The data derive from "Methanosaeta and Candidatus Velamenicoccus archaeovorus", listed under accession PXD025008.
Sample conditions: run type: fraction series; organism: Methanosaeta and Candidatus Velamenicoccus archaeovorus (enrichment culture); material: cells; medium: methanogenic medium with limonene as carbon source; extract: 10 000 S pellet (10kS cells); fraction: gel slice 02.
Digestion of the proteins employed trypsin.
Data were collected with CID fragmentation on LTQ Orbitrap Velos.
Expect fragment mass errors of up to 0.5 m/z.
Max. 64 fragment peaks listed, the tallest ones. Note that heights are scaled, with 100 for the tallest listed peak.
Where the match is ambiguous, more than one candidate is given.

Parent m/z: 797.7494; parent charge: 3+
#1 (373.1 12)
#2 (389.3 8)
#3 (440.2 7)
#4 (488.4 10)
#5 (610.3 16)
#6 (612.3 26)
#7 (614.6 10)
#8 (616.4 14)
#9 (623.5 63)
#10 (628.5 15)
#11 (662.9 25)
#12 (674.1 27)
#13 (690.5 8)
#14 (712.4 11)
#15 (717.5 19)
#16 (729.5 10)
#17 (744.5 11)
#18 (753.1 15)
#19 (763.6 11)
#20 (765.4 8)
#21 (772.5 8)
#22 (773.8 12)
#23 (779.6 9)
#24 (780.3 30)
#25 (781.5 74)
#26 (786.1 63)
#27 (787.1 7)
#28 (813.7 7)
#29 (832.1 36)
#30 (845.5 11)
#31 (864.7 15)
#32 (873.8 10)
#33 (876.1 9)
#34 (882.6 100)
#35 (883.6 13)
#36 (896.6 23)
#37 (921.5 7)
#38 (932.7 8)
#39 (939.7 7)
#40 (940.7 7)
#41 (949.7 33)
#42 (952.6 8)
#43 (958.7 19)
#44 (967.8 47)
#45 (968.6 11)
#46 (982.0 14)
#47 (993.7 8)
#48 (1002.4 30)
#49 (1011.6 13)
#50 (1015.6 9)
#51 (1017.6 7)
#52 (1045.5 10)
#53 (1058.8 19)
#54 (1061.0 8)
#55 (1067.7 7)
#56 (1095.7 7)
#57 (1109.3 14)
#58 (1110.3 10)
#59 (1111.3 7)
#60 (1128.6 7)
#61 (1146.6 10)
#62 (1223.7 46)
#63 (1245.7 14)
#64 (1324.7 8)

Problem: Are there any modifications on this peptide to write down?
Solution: No, none to report.

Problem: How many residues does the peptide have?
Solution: 24 amino acid residues.

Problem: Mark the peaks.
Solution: y3 +ITR 389.3 | y4 +V 488.4 | y5 +Q 616.4 | y6 +Q 744.5 | y6^2 373.1 | y7 +T 845.5 | y11 1245.7 | y11^2 623.5 | y12^2 +T 674.1 | y13^2 +S 717.5 | y14^2 +A 753.1 | y15^2 +G 781.5 | y16^2 +T 832.1 | y17^2 +T 882.6 | y19^2 +GI 967.8 | y21^2 +SI 1067.7 | b7 628.5 | b8 +T 729.5 | b11 +TGA 958.7 | b12 +S 1045.5 | b13 +T 1146.6 | b20^2 952.6 | b21^2 +V 1002.4 | b23^2 +IT 1109.3 | y15-H2O^2 772.5 | b11-H2O 940.7 | b13-H2O 1128.6 | b22^2 or y21-H2O^2 1058.8

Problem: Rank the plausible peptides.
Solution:
  GISSIGITTGASTPDSTTQQVITR, almost certain